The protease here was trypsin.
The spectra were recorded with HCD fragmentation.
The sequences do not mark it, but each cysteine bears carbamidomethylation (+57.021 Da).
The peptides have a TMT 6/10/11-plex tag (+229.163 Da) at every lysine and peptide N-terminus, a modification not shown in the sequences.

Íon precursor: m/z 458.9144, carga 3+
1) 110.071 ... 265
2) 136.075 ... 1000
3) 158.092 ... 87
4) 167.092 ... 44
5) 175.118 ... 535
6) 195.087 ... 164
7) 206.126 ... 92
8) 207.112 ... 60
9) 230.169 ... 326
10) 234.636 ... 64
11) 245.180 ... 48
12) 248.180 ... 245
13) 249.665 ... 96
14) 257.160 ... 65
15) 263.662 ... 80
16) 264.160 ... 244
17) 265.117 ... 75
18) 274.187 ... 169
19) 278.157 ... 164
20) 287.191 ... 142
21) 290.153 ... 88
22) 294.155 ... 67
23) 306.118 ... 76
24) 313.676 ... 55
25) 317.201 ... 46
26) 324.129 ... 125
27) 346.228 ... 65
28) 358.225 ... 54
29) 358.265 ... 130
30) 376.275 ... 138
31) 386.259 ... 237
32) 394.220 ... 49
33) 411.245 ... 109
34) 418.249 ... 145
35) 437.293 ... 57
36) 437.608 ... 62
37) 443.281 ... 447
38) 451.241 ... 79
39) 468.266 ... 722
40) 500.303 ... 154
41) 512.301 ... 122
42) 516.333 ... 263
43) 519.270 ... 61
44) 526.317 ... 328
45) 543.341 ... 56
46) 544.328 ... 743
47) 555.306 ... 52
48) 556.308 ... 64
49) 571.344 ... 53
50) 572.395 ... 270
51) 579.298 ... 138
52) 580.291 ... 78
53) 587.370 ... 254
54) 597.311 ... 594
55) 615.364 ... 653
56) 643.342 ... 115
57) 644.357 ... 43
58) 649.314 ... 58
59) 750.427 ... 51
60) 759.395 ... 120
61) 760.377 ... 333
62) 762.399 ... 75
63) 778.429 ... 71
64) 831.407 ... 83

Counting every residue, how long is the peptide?
11 residues long.

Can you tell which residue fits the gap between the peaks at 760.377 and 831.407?
The two peaks differ by 71.030; this matches alanine (A), residue mass 71.037.

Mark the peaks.
175.118 is y1 +R | 274.187 is y2 +V | 411.245 is y3 +H | 206.126 is y3 2+ | 468.266 is y4 +G | 234.636 is y4 2+ | 597.311 is y5 +E | 760.377 is y6 +Y | 831.407 is y7 +A | 287.191 is b1 +G | 386.259 is b2 +V | 443.281 is b3 +G | 544.328 is b4 +T | 615.364 is b5 +A | 778.429 is b6 +Y | 158.092 is y1-NH3 | 257.160 is y2-NH3 | 394.220 is y3-NH3 | 451.241 is y4-NH3 | 579.298 is y5-H2O | 290.153 is y5-H2O 2+ | 526.317 is b4-H2O | 358.265 is a2 | 516.333 is a4 | 587.370 is a5 | 167.092 is int(GH-CO) | 195.087 is int(GH) | 294.155 is int(GHV) | 306.118 is int(EGH-H2O) | 324.129 is int(EGH) | 110.071 is imm H | 136.075 is imm Y | 230.169 is intact tag

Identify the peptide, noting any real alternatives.
GVGTAYEGHVR
Confidence: 0.99